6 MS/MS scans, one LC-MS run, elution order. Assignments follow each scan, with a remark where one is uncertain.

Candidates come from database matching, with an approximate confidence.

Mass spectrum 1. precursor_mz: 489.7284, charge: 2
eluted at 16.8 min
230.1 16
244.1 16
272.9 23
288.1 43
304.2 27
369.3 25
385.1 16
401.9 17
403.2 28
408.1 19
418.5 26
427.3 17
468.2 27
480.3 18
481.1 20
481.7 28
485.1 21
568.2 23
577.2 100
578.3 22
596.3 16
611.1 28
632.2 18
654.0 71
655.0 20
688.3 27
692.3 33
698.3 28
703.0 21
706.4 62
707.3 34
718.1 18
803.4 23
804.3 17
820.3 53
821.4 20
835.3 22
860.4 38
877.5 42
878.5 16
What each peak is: 304.2 -> y2 +ER; 403.2 -> y3 +V; 577.2 -> y5 +SS; 706.4 -> y6 +E; 820.3 -> y7 +N; 877.5 -> y8 +G; 272.9 -> b3 +TGN; 688.3 -> y6-H2O; 803.4 -> y7-NH3; 385.1 -> b4-NH3 or y3-H2O; 578.3 -> y5 13C; 707.3 -> y6 13C; 821.4 -> y7 13C; 878.5 -> y8 13C
Candidate peptides:
  TGNESSVER (confidence 95%)
Organism: Arabidopsis thaliana; Neutral mass: 977.442 Da; Residues whose order the peaks leave open: E8-R9

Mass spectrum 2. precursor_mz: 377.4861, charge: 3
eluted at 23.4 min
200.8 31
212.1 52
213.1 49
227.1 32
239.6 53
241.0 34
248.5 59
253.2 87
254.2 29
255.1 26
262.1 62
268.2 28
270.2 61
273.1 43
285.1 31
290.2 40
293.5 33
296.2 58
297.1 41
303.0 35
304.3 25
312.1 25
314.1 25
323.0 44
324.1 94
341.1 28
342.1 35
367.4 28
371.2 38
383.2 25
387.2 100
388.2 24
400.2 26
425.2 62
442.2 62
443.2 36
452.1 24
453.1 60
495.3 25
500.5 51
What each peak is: no assignments
Candidate peptides: unknown
Neutral mass: 1129.436 Da

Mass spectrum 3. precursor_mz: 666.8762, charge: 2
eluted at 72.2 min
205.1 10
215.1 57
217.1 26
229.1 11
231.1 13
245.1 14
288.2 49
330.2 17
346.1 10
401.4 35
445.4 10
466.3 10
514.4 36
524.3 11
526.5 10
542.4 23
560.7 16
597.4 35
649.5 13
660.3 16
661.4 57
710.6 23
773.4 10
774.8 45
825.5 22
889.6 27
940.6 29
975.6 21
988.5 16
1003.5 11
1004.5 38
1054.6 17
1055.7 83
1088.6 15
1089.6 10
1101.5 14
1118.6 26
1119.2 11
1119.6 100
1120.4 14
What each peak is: no assignments
Candidate peptides: unassigned
Neutral mass: 1331.738 Da

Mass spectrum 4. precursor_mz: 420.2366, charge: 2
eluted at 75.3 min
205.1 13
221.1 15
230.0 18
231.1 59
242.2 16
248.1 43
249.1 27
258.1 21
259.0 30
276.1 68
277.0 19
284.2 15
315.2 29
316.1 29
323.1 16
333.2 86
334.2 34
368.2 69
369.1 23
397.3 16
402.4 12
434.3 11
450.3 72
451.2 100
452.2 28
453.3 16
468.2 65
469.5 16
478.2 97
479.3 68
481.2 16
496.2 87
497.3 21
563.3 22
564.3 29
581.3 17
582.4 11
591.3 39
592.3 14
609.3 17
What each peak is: no assignments
Candidate peptides: no confident match
Neutral mass: 838.459 Da

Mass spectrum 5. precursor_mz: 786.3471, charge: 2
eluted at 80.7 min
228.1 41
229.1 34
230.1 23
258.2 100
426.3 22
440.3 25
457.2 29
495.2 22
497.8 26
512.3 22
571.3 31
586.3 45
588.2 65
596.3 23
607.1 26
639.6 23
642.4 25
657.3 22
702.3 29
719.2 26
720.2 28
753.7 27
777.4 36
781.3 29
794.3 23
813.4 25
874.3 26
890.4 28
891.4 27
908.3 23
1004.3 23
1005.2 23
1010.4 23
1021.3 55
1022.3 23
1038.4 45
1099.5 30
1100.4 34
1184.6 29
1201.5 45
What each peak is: no assignments
Candidate peptides: unassigned
Neutral mass: 1570.680 Da

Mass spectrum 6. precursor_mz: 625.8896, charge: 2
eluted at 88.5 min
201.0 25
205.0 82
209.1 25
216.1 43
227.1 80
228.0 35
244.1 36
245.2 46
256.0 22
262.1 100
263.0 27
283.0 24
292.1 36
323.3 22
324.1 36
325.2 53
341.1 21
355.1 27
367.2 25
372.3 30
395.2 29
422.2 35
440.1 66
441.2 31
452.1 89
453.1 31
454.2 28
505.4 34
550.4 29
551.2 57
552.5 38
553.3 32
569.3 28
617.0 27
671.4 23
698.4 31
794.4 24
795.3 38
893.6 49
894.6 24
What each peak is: no assignments
Candidate peptides: not identified
Neutral mass: 1249.765 Da

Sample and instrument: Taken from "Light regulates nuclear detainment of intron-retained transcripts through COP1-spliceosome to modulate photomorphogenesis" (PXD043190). In terms of species, the sample is from Arabidopsis thaliana. Digested with trypsin. MS2 spectra: HCD, acquired on Orbitrap Fusion. Fragment tolerance: 0.5 m/z.